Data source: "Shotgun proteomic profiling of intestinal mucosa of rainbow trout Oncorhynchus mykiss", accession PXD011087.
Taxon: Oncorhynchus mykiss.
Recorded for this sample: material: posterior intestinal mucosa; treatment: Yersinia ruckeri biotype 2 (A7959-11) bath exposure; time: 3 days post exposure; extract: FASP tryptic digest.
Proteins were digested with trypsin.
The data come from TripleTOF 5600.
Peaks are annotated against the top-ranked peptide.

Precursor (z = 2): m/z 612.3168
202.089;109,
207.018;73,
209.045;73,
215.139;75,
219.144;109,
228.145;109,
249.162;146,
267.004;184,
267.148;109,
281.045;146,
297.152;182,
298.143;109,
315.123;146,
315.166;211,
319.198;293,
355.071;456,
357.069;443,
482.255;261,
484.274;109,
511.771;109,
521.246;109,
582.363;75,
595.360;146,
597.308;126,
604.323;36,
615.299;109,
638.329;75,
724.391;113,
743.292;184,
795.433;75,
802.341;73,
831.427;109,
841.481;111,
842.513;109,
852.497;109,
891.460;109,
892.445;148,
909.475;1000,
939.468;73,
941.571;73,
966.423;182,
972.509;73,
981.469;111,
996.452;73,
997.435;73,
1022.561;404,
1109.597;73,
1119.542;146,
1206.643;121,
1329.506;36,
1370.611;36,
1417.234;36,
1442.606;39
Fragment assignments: 319.198 y_3 +TAK, 482.255 y_4 +Y, 724.391 y_6 +EI, 909.475 y_8 +GQ, 1022.561 y_9 +L, 511.771 y_9^2+, 1109.597 y_10 +S, 315.166 b_3 +NSL, 891.460 y_8-H2O, 892.445 y_8-NH3, 297.152 b_3-H2O, 298.143 b_3-NH3
Putative IDs:
1. NSLGQEIYTAK, probability 0.99
Formula: C53H86N14O19
Calculated mass: 1222.6194 Da
Precursor error: -0.3 ppm
Backbone bonds with an ion: 6 of 10